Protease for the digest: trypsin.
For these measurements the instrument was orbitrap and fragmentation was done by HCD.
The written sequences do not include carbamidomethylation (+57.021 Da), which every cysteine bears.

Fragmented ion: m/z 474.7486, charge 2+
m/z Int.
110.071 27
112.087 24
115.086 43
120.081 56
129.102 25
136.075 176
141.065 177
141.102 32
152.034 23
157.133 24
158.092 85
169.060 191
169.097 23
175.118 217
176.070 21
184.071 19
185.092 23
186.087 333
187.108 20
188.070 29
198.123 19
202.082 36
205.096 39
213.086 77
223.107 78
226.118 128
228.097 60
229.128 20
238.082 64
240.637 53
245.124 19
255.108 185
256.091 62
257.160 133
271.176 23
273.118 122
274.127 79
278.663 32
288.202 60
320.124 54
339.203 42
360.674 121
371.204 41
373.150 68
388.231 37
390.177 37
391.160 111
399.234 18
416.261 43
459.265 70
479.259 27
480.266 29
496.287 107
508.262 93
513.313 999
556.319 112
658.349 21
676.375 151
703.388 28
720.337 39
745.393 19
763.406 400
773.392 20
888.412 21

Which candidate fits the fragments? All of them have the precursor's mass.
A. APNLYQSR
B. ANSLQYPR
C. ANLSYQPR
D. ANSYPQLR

ANSYPQLR, labeled D.

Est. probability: 99%
What each peak is: 112.087 is imm. R-NH3; 136.075 is imm. Y; 158.092 is a2; 169.060 is b2-NH3; 175.118 is y1; 184.071 is internal-NS-H2O; 186.087 is b2; 198.123 is internal-PQ-CO; 202.082 is internal-NS; 226.118 is internal-PQ; 245.124 is a3; 255.108 is b3-H2O; 256.091 is b3-NH3; 257.160 is y4++; 271.176 is y2-NH3; 273.118 is b3; 288.202 is y2; 339.203 is internal-PQL; 399.234 is y3-NH3; 416.261 is y3; 496.287 is y4-NH3; 513.313 is y4; 676.375 is y5; 745.393 is y6-H2O; 763.406 is y6